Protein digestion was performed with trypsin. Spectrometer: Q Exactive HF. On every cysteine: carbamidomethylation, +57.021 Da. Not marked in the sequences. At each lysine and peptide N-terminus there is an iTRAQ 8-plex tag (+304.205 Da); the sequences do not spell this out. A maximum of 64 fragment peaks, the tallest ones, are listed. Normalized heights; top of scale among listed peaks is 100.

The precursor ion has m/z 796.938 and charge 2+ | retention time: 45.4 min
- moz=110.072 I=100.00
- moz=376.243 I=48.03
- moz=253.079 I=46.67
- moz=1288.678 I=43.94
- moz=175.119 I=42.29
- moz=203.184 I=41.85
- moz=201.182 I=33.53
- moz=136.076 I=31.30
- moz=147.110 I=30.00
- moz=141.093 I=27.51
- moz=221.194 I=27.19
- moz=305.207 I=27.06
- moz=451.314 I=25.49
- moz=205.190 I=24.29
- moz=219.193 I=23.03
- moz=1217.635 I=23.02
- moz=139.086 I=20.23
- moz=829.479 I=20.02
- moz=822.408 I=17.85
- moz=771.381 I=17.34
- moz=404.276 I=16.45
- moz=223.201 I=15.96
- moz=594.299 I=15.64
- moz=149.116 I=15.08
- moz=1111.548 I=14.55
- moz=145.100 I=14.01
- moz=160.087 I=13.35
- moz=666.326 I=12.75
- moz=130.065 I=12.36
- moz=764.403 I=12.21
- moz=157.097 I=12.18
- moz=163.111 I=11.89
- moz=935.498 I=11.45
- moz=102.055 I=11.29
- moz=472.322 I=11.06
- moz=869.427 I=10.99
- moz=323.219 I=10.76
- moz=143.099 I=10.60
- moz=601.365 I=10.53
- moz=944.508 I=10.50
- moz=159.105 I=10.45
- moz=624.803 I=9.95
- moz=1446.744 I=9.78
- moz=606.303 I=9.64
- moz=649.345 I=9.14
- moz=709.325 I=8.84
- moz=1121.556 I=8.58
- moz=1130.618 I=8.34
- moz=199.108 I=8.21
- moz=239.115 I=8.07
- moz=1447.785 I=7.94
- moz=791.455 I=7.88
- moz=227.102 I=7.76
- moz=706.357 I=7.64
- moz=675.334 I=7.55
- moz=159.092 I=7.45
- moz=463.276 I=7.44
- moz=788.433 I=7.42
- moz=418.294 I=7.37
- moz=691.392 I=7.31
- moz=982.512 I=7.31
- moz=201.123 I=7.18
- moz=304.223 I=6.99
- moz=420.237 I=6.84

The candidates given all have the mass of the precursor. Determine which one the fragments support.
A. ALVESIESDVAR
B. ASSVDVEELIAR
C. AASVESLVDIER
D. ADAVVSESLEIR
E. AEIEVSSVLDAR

Answer: B (ASSVDVEELIAR).

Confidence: 0.99
What each peak is:
m/z 376.243: b1
m/z 175.119: y1
m/z 1217.635: y11
m/z 829.479: y7
m/z 764.403: b5
m/z 102.055: immonium E
m/z 472.322: y4
m/z 601.365: y5
m/z 944.508: y8
m/z 1121.556: b8
m/z 1130.618: y10
m/z 463.276: b2
m/z 788.433: p-NH3^2